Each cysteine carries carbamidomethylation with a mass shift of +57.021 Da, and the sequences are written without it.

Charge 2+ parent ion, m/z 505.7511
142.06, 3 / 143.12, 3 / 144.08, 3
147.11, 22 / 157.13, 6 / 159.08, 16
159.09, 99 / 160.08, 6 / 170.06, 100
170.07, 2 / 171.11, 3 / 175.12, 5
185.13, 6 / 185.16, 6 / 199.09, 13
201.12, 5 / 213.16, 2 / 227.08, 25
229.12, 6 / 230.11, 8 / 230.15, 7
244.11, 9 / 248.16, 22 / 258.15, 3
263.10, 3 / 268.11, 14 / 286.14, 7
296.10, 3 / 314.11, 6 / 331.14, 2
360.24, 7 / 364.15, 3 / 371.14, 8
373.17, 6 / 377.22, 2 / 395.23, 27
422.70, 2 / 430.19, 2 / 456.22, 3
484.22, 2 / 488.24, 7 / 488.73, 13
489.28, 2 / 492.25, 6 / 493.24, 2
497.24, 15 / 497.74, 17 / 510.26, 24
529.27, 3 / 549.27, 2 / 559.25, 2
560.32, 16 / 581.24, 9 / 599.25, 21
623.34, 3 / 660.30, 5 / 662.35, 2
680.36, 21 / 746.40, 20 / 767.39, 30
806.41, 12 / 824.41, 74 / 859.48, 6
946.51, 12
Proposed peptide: WGSGIDFTK [near certain]
Molecular formula: C47H67N11O14
Mass error: +0.7 ppm
Intensity explained: 54%
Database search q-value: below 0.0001
Protein's organism: Bdellovibrio bacteriovorus
Precursor neutral mass: 1009.488 Da
Stretches of unproven order: none
Fragment matches:
142.06, 3 none / 143.12, 3 internal-GI-CO / 144.08, 3 none
147.11, 22 y1 / 157.13, 6 none / 159.08, 16 none
159.09, 99 W immonium / 160.08, 6 none / 170.06, 100 none
170.07, 2 none / 171.11, 3 internal-GI / 175.12, 5 none
185.13, 6 none / 185.16, 6 none / 199.09, 13 none
201.12, 5 internal-ID-CO / 213.16, 2 none / 227.08, 25 none
229.12, 6 internal-ID / 230.11, 8 none / 230.15, 7 y2-H2O
244.11, 9 b2 / 248.16, 22 y2 / 258.15, 3 internal-SGI
263.10, 3 internal-DF / 268.11, 14 none / 286.14, 7 internal-GID
296.10, 3 none / 314.11, 6 none / 331.14, 2 b3
360.24, 7 none / 364.15, 3 internal-DFT / 371.14, 8 none
373.17, 6 internal-SGID / 377.22, 2 y3-H2O / 395.23, 27 y3
422.70, 2 none / 430.19, 2 none / 456.22, 3 none
484.22, 2 none / 488.24, 7 none / 488.73, 13 none
489.28, 2 none / 492.25, 6 y4-H2O / 493.24, 2 none
497.24, 15 prec-NH3++ / 497.74, 17 prec-NH3++ 13C / 510.26, 24 y4
529.27, 3 none / 549.27, 2 none / 559.25, 2 none
560.32, 16 none / 581.24, 9 none / 599.25, 21 none
623.34, 3 y5 / 660.30, 5 none / 662.35, 2 y6-H2O
680.36, 21 y6 / 746.40, 20 none / 767.39, 30 y7
806.41, 12 y8-H2O / 824.41, 74 y8 / 859.48, 6 none
946.51, 12 none

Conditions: The sample: organism: Bdellovibrio bacteriovorus; material: cells; extract: whole cell extract; method: Q Exactive, HCD, 120 min gradient. Digestion: trypsin. Ions fragmented via HCD.